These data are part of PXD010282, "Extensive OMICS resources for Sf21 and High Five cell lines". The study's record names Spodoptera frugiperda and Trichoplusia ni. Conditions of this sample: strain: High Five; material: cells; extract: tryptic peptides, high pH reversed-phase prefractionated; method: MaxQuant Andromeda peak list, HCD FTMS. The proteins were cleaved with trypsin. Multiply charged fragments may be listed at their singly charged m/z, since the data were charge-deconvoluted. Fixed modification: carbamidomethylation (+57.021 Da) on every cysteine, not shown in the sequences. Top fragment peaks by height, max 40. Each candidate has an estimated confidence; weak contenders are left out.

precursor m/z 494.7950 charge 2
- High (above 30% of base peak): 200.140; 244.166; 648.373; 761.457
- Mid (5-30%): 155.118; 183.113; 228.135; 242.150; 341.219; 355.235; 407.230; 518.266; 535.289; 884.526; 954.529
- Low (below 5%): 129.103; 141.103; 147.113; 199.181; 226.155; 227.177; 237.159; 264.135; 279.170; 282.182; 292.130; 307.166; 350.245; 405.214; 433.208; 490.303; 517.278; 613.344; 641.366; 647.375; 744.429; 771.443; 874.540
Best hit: NILLQYPK, high, 99%
PTMs: none
Theoretical neutral mass: 987.5753 Da
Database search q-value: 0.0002
Protein match: Saccharopine dehydrogenase-like oxidoreductase (LOC113496382, A0A7E5VSQ4)
Location: 302-309
Order not shown by the fragments: none
Peak identities: y1 (147.11), y2 (244.17), y3 (407.23), y4 (535.29), y5 (648.37), y6 (761.46), y7 (874.54), b2 (228.14), b3 (341.22), y1-H2O (129.10), y2-H2O (226.16), y4-H2O (517.28), y4-NH3 (518.27), y6-NH3 (744.43), a2 (200.14), int IL-CO (199.18), int IL (227.18), int LQ (242.15), int QY-CO (264.14), int QY (292.13), int LLQ (355.24), int LQY (405.21)